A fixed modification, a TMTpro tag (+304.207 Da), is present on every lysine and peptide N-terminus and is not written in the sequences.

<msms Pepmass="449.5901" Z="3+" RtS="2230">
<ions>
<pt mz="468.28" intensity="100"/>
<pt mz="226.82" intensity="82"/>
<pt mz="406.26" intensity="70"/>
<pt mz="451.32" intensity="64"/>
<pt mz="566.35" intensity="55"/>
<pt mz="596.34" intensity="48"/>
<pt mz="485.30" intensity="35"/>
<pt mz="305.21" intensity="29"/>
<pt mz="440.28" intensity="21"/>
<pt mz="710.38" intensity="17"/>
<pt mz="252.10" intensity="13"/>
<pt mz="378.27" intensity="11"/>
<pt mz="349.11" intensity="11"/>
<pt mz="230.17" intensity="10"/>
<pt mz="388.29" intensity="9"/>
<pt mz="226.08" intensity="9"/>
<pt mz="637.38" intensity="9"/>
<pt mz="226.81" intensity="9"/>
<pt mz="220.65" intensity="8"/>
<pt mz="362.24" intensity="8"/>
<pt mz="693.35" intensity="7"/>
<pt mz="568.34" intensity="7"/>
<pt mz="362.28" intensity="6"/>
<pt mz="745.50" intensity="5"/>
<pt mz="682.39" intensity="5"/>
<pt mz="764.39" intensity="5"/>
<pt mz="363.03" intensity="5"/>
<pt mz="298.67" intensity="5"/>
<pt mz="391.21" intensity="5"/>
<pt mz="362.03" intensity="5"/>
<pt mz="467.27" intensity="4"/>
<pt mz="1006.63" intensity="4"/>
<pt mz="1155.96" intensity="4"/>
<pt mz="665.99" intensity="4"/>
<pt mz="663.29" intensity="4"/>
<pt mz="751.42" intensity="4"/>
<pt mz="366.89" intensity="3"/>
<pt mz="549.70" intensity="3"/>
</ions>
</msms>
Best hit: YQGGDAK, 0.60; else YQGGADK, 0.20; else other, 0.20
The peaks leave doubt about the order of one residue pair.
Observed mass: 1345.748 Da
Matched peaks under the best match: 305.21 (cleaved tag), 440.28 (a1), 451.32 (y1), 468.28 (b1), 568.34 (a2), 596.34 (b2), 637.38 (y3), 682.39 (a4), 693.35 (b4-NH3), 710.38 (b4), 751.42 (y5)

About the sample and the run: Digested with trypsin. Acquisition instrument: Orbitrap Fusion Lumos.